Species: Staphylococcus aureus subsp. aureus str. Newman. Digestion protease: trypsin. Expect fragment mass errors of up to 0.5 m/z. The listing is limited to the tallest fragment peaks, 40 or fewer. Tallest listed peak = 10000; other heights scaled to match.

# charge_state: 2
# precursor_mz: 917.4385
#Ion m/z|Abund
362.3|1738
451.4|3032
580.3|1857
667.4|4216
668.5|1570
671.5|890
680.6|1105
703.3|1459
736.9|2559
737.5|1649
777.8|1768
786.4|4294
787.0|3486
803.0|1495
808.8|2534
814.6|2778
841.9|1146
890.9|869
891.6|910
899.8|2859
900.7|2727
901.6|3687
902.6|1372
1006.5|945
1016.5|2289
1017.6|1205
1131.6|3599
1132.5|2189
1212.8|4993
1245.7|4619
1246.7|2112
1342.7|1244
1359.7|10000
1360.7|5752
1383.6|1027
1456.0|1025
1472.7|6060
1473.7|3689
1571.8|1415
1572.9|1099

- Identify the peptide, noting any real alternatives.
  YVVLNNDDSFSEYLR, probability 99%

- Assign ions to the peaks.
  451.4 (y3+); 580.3 (y4+); 667.4 (y5+); 814.6 (y6+); 901.6 (y7+); 1016.5 (y8+); 1131.6 (y9+); 1245.7 (y10+); 1359.7 (y11+); 680.6 (y11++); 1472.7 (y12+); 736.9 (y12++); 1571.8 (y13+); 786.4 (y13++); 362.3 (b3+); 1383.6 (b12+); 1342.7 (y11-NH3+); 671.5 (y11-H2O++); 668.5 (y5+ 13C); 902.6 (y7+ 13C); 1017.6 (y8+ 13C); 1132.5 (y9+ 13C); 1246.7 (y10+ 13C); 1360.7 (y11+ 13C); 1473.7 (y12+ 13C); 1572.9 (y13+ 13C)

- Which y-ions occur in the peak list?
  y3, y4, y5, y6, y7, y8, y9, y10, y11, y12 and y13.

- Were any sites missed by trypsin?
  Zero.

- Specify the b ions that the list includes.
  b3 and b12.

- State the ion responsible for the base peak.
  m/z: 1359.7 | Ion: y11+ | Description: the last 11 residues (NNDDSFSEYLR), charge 1+